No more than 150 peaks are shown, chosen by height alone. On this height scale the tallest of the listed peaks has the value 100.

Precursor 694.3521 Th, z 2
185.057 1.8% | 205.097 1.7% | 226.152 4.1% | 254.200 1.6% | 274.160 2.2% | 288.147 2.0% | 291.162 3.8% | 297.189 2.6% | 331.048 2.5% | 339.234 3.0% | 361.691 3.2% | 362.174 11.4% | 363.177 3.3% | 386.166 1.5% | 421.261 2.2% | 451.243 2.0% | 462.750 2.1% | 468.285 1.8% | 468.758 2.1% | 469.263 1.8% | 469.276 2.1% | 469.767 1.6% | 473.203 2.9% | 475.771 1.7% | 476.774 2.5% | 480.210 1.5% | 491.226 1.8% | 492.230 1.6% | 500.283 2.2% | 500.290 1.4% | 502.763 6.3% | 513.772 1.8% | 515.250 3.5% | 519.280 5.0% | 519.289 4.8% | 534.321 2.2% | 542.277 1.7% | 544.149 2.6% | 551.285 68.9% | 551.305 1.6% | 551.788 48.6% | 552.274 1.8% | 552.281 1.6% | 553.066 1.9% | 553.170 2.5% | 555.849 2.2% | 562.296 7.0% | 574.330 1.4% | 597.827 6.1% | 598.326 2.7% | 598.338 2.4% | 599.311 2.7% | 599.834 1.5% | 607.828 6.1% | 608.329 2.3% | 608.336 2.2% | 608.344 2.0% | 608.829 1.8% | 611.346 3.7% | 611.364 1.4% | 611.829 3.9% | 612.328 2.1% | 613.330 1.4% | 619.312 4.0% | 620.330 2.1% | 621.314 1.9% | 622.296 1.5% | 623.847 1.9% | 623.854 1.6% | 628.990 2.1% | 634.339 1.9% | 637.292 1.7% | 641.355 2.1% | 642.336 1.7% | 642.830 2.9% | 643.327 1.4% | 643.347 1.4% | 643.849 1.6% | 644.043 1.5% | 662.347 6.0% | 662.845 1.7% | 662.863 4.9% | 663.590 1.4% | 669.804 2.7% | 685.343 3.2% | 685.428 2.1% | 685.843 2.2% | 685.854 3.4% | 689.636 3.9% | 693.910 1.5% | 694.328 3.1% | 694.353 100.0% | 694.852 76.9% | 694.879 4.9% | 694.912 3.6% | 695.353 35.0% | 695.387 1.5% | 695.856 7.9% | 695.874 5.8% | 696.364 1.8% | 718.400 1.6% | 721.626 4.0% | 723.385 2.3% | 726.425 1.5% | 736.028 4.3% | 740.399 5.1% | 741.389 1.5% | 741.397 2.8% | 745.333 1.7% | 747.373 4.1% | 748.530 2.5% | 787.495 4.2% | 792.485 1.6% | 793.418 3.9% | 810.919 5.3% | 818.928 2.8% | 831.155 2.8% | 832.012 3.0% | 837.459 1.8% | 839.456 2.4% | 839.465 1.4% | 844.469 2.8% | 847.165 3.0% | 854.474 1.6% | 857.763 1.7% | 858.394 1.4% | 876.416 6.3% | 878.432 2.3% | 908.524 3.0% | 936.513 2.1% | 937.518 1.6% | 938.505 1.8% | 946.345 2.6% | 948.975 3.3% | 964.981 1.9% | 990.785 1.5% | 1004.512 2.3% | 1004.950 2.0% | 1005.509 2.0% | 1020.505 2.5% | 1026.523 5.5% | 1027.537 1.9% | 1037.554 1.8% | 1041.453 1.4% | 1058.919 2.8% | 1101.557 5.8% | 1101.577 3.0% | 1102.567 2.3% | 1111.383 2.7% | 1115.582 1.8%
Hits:
#1 (+42.01)-MIPKEQKEPVM(+15.99), probability 0.99
PTMs: acetylation on the N-terminus and oxidation on M11; Elemental formula: C60H102N14O19S2; Precursor mass error: +0.7 ppm; Matched intensity: 62%; Cleavages seen: 10 of 10; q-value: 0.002; Protein: Myozenin-3 (Myoz3, Q8R4E4); Residues: 1-11; Species: Mus musculus
Ions assigned: 362.17 = y3, 363.18 = y3 isotope, 468.29 = int. IPKE, 473.20 = y4-H2O, 491.23 = y4, 502.76 = y8^2, 513.77 = b8^2, 515.25 = int. EQKE, 519.29 = y9-CH4SO^2, 542.28 = y9-H2O^2, 551.29 = y9^2, 551.79 = y9^2 isotope, 562.30 = b9^2, 599.31 = y10-NH3^2, 607.83 = y10^2, 608.33 = y10^2 isotope, 608.83 = y10^2 2nd isotope, 611.83 = b10^2, 612.33 = b10^2 isotope, 619.31 = y5, 685.34 = precursor-H2O^2, 685.84 = precursor-H2O^2 isotope, 694.35 = precursor^2, 694.85 = precursor^2 isotope, 695.35 = precursor^2 2nd isotope, 695.86 = precursor^2 3rd isotope, 740.40 = int. PKEQKE, 741.40 = int. PKEQKE isotope, 747.37 = y6, 858.39 = y7-H2O, 876.42 = y7, 1004.51 = y8, 1005.51 = y8 isotope, 1026.52 = b8, 1101.56 = y9, 1102.57 = y9 isotope

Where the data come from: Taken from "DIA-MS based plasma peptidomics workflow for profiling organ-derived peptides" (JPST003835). Sample: Mus musculus. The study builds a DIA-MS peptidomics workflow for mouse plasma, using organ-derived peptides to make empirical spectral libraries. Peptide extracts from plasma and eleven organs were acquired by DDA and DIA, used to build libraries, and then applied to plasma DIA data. Sample details: material: muscle; extract: endogenous peptide extract. The peptides went into the measurement without being digested by a protease. Instrument | timsTOF HT.